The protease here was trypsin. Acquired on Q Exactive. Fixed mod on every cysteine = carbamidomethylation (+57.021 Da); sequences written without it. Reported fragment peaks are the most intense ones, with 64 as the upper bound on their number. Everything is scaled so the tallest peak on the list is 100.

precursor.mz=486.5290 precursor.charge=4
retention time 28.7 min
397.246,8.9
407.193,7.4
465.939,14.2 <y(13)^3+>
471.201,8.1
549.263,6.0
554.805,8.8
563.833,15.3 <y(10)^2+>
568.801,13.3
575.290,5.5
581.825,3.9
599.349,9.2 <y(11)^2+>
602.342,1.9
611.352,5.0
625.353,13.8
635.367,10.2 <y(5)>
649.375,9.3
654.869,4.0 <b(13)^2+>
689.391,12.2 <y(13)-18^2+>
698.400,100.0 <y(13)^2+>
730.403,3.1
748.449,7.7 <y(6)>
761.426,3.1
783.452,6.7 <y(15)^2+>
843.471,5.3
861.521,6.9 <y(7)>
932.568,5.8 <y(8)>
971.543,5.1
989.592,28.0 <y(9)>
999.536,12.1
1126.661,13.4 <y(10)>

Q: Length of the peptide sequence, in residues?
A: 18 residues in total.

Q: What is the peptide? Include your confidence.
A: IYTGIPTAHGALLTHHLK
How sure: 0.99

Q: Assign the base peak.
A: The peak at m/z 698.400 is the ion y(13)^2+, which here means the last 13 residues (PTAHGALLTHHLK), charge 2+.

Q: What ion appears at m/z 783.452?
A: The ion y(15)^2+ gives the peak at m/z 783.452; it corresponds to the last 15 residues (GIPTAHGALLTHHLK), charge 2+.